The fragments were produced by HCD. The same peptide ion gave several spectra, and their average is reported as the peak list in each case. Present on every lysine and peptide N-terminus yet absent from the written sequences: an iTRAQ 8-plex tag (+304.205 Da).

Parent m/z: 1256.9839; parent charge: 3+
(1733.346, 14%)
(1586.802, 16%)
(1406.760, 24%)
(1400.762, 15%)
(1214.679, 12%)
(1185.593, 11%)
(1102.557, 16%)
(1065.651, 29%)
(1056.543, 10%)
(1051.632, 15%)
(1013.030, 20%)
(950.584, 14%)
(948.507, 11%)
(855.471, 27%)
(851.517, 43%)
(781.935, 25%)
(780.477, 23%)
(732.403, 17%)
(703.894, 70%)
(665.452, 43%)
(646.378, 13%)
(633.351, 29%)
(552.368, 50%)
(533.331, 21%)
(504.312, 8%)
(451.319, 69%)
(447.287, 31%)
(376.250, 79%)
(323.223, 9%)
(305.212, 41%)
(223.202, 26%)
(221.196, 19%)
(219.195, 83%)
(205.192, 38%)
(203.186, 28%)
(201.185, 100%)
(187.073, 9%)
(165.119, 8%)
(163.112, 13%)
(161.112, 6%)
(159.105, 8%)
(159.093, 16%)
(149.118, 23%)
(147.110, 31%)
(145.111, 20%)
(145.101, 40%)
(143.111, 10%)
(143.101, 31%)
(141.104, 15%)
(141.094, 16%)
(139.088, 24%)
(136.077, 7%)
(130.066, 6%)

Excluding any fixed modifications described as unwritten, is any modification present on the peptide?
Yes, report deamidation on N8.

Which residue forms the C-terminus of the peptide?
Lysine (K)

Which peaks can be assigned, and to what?
136.077 immonium Y
159.093 immonium W
187.073 internal-GE
305.212 intact tag
376.250 b1
447.287 b2
451.319 y1
504.312 b3
533.331 b5 2+
552.368 y2
633.351 b4
646.378 b7 2+
665.452 y3
703.894 b8 2+
732.403 b9 2+
780.477 y4
781.935 b10 2+
851.517 y5
855.471 b11 2+
948.507 b12 2+
950.584 y6
1013.030 b13 2+
1051.632 y7
1056.543 b14 2+
1065.651 b5
1400.762 y10
1406.760 b8

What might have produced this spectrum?
AAGEKPEN(deam)GVFWESAGEGEYTVADITK
ID confidence: confident, 99%
Close rivals: n/a

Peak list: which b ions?
b1, b2, b3, b4, b5, b7, b8, b9, b10, b11, b12, b13 and b14.